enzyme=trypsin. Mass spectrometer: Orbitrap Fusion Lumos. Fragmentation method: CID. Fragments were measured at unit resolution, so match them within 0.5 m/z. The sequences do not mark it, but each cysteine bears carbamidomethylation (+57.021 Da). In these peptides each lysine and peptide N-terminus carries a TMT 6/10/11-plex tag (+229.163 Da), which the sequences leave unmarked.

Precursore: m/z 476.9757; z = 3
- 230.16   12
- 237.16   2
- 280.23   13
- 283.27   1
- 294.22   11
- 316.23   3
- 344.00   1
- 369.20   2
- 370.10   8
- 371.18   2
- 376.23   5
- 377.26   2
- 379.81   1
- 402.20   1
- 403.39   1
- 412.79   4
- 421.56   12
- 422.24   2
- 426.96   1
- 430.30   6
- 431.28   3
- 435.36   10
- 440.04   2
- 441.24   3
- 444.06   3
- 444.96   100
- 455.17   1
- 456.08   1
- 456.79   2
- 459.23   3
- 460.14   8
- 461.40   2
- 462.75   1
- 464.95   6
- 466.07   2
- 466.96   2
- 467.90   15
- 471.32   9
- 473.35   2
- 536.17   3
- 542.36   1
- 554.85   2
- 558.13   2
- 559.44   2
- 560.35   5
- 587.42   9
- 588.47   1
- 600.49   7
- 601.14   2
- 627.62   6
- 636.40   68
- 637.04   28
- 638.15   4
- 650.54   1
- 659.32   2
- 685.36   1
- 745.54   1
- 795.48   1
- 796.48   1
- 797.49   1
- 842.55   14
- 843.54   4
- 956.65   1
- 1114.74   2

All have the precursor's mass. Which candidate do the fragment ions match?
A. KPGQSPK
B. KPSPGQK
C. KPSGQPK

Chosen: A (KPGQSPK). Compare the matched b and y ions: 13 for A, 6 for B and 10 for C.

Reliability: confident, 99%
Explained peaks:
376.23,y1
560.35,y3
842.55,y6
421.56,y6^2+
587.42,b1
294.22,b1^2+
435.36,b4^2+
412.79,y6-18^2+
559.44,a1
471.32,parent-18^3+
377.26,y1 isotope
588.47,b1 isotope
843.54,y6 isotope